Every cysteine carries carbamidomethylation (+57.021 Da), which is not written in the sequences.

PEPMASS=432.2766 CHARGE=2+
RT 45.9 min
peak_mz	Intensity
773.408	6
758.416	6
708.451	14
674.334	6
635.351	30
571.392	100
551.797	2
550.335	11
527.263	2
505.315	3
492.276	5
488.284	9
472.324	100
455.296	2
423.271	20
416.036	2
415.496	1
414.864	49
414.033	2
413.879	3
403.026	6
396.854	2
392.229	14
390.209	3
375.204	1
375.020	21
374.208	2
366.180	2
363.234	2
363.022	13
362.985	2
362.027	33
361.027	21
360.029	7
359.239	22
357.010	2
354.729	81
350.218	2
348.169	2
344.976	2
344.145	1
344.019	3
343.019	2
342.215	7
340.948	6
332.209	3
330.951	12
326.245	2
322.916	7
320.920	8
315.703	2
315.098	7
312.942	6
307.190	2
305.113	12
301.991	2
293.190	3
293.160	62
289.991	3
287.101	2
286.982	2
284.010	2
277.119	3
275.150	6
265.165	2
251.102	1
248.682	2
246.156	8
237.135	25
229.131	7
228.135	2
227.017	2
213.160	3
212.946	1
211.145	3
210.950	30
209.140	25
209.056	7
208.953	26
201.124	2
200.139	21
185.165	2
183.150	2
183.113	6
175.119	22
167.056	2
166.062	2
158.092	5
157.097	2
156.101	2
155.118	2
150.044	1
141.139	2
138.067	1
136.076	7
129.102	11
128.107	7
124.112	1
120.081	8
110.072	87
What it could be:
#1 (+42.01)-IHVILAR (confidence 99%)
PTMs: acetylation on the N-terminus | Molecular formula: C40H70N12O9 | Explained intensity: 56% | Bond coverage: 6 of 6 | Observed mass: 862.539 Da | Order taken from the database: none
Assignments:
110.07,imm H
128.11,a1
156.10,b1
158.09,y1-NH3
175.12,y1
185.17,internal VI-CO
209.14,internal HV-CO
213.16,internal VI
229.13,y2-NH3
237.14,internal HV
246.16,y2
265.17,a2
275.15,b2-H2O
293.16,b2
326.25,internal VIL
342.22,y3-NH3
350.22,internal HVI
354.73,y6++
359.24,y3
392.23,b3
423.27,parent-H2O++
455.30,y4-NH3
472.32,y4
505.32,b4
571.39,y5
708.45,y6

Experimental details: Sampled organism(s): Homo sapiens. The protease here was trypsin. The fragmentation method was HCD.